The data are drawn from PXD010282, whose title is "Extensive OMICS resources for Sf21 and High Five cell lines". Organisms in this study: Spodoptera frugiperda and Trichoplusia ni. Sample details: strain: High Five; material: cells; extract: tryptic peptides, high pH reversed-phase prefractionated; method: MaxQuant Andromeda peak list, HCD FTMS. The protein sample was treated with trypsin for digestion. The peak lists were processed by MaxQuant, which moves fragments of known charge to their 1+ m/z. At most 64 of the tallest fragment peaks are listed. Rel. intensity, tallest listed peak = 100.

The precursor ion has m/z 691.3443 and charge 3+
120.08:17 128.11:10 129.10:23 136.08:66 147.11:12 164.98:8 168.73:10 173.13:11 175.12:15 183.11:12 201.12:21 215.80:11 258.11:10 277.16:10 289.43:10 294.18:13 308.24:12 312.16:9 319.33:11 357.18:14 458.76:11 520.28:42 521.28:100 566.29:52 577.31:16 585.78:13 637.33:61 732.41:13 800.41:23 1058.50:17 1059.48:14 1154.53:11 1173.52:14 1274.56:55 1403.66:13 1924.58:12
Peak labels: immonium Y at 136.08; a(2) at 173.13; y(1) at 175.12; b(2)-H2O at 183.11; b(2) at 201.12; b(3)-H2O at 312.16; int EQV at 357.18; y(4) at 566.29; y(5) at 637.33; y(8) at 1058.50; y(9) at 1173.52; y(10) at 1274.56
Shortlist: {"VTEQVIKTDEEYAYLDR": "90%"}
PTMs: none | Calculated mass: 2071.0110 Da | Mass error: +0.1 ppm | Intensity explained: 45% | Bond coverage: 7 of 16 | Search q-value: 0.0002 | Protein match: tRNA (uracil(54)-C(5))-methyltransferase (LOC113501986, A0A7E5WEK1) | Location: 15-31